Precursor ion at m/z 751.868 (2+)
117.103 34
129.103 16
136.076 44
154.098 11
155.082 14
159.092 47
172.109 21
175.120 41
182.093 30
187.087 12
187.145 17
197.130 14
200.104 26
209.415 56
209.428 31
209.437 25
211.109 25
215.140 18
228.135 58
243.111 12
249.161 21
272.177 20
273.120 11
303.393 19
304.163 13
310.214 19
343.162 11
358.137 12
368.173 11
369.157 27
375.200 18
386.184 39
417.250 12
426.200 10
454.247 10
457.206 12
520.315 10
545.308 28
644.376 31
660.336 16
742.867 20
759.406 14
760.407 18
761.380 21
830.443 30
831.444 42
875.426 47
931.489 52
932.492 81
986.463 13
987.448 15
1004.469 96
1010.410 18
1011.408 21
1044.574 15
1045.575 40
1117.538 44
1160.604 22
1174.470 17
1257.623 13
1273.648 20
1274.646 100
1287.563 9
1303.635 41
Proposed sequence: QAWIENTDAVAER (confidence 0.99)
Mods: none | Elemental formula: C64H99N19O23 | Intensity explained: 33% | Species: Drosophila melanogaster | Precursor neutral mass: 1501.721 Da
Fragment ions:
117.103 34 n/a
129.103 16 n/a
136.076 44 n/a
154.098 11 n/a
155.082 14 n/a
159.092 47 immonium W
172.109 21 a2
175.120 41 y1
182.093 30 b2-H2O
187.087 12 n/a
187.145 17 n/a
197.130 14 n/a
200.104 26 b2
209.415 56 n/a
209.428 31 n/a
209.437 25 n/a
211.109 25 n/a
215.140 18 n/a
228.135 58 n/a
243.111 12 n/a
249.161 21 n/a
272.177 20 n/a
273.120 11 n/a
303.393 19 n/a
304.163 13 y2
310.214 19 n/a
343.162 11 n/a
358.137 12 n/a
368.173 11 b3-H2O
369.157 27 b3-NH3
375.200 18 y3
386.184 39 b3
417.250 12 n/a
426.200 10 n/a
454.247 10 n/a
457.206 12 n/a
520.315 10 n/a
545.308 28 y5
644.376 31 n/a
660.336 16 y6
742.867 20 precursor-H2O 2+
759.406 14 n/a
760.407 18 n/a
761.380 21 y7
830.443 30 n/a
831.444 42 n/a
875.426 47 y8
931.489 52 n/a
932.492 81 n/a
986.463 13 y9-H2O
987.448 15 y9-NH3
1004.469 96 y9
1010.410 18 n/a
1011.408 21 n/a
1044.574 15 n/a
1045.575 40 n/a
1117.538 44 n/a
1160.604 22 n/a
1174.470 17 n/a
1257.623 13 n/a
1273.648 20 n/a
1274.646 100 n/a
1287.563 9 n/a
1303.635 41 y11

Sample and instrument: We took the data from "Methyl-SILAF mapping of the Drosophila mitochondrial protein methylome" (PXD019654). This sample is of Drosophila melanogaster origin. Peptides were produced with trypsin as the protease. Dissociation method: HCD.